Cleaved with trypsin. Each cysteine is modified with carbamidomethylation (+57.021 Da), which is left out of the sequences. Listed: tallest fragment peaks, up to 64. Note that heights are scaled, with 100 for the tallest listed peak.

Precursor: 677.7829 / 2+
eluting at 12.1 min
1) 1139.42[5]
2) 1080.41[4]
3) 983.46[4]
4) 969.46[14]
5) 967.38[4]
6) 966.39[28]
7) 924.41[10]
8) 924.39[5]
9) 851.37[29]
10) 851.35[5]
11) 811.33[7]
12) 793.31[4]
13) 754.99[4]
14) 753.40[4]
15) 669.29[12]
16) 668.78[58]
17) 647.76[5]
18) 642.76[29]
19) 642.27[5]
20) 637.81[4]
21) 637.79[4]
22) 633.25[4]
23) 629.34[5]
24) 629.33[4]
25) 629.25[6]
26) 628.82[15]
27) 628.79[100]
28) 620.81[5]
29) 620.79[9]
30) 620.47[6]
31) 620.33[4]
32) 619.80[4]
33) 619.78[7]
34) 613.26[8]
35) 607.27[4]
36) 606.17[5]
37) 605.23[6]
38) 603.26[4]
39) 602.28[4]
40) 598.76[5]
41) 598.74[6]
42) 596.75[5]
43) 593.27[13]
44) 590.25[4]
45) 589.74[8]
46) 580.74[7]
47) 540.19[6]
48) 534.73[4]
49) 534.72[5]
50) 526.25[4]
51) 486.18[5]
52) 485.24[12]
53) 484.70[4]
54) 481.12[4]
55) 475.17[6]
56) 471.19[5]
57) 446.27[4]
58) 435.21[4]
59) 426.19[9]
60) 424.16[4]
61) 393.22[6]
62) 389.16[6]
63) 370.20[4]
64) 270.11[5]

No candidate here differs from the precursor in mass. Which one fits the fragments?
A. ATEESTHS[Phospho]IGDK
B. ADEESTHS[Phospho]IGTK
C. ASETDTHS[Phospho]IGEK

ASETDTHS[Phospho]IGEK (C).

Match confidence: fairly high
Peak annotations: 446.27 (y4+); 613.26 (y5+); 851.37 (y7+); 426.19 (y7++); 966.39 (y8+); 598.74 (y10++); 642.27 (y11++); 389.16 (b4+); 605.23 (b6+); 753.40 (y7-H3PO4+); 969.46 (y9-H3PO4+); 485.24 (y9-H3PO4++); 589.74 (y10-H2O++); 593.27 (y11-H3PO4++); 633.25 (y11-H2O++); 270.11 (b3-H2O+); 486.18 (b5-H2O+); 811.33 (b8-H3PO4+); 924.41 (b9-H3PO4+); 628.79 (precursor-H3PO4++); 668.78 (precursor-H2O++); 475.17 (int. HS[Phospho]IG)